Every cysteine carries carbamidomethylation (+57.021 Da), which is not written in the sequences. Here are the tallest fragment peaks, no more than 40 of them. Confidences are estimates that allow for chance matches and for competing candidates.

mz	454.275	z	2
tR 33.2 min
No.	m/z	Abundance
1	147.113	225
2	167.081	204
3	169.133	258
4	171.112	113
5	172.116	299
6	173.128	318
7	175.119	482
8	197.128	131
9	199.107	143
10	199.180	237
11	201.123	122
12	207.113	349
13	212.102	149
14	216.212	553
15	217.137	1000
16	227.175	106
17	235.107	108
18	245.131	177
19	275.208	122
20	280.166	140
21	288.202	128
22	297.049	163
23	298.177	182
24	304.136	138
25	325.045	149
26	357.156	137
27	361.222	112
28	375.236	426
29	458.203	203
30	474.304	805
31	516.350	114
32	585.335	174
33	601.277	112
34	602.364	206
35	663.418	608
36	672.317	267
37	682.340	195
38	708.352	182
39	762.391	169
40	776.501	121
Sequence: MIFAGIKK
Confidence: fairly high
Also possible: MIFAGLKK [very low]
Molecular formula: C43H74N10O9S | Theoretical neutral mass: 906.5361 Da | Intensity explained: 24% | Measured neutral mass: 906.535 Da | Residues whose order the peaks leave open: A4-I6
Matched peaks, assuming the first:
147.11 y1 +K
275.21 y2 +K
516.35 y5 +AGI
663.42 y6 +F
776.50 y7 +I
245.13 b2 +MI
217.14 a2

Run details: The specimen is from Bos taurus. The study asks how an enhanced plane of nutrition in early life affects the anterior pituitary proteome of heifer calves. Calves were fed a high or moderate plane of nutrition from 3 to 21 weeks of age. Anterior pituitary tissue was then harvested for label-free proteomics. The sample: material: anterior pituitary; time: 21 weeks of age. Protein digestion was performed with trypsin. Measured on Q Exactive HF (HCD).